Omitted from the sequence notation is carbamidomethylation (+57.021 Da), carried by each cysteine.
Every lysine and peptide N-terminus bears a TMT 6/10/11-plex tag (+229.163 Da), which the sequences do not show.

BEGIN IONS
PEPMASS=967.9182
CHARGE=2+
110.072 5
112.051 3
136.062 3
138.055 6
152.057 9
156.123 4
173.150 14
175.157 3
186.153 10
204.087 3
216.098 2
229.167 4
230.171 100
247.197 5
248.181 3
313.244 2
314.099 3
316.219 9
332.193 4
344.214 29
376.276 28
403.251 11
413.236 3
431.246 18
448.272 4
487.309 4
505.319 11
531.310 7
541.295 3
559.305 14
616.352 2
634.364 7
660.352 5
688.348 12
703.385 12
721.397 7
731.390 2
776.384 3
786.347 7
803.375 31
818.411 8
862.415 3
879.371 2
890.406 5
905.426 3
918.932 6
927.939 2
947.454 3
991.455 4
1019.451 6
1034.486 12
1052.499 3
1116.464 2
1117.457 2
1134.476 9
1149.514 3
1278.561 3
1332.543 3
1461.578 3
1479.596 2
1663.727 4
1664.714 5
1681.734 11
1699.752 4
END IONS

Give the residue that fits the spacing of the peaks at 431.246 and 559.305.
The separation is 128.059, consistent with glutamine (Q) at residue mass 128.059.

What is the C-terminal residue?
Lysine, symbol K.

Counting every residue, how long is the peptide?
Peptide length = 12 residues.

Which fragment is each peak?
230.171 [intact tag], 803.375 [b5], 344.214 [b1], 376.276 [y1], 431.246 [b2], 559.305 [b3], 1034.486 [y7-H3PO4], 703.385 [y4-H3PO4], 688.348 [b4], 505.319 [y2], 403.251 [a2], 316.219 [a1], 1134.476 [b8], 818.411 [y5-H3PO4], 531.310 [a3], 786.347 [b5-NH3], 634.364 [y3], 1019.451 [b7], 918.932 [parent-H3PO4++], 660.352 [a4], 890.406 [b6], 487.309 [y2-H2O], 991.455 [a7], 1332.543 [b10-H3PO4], 1149.514 [y8-H3PO4], 1461.578 [b11-H3PO4], 1278.561 [y9-H3PO4], 862.415 [a6], 541.295 [b3-H2O], 947.454 [y6-H3PO4], 413.236 [b2-H2O], 1117.457 [b8-NH3], 1116.464 [b8-H2O], 616.352 [y3-H2O], 216.098 [int(SQ)]

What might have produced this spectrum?
NSQEDSEDS[Phospho]EEK
Probability correct: 0.99

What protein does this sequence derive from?
Nuclear ubiquitous casein and cyclin-dependent kinase substrate 1 (Nucks1, Q80XU3), residues 53 to 64.

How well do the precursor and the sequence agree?
The calculated m/z is 967.9171, so the error is +1.2 ppm.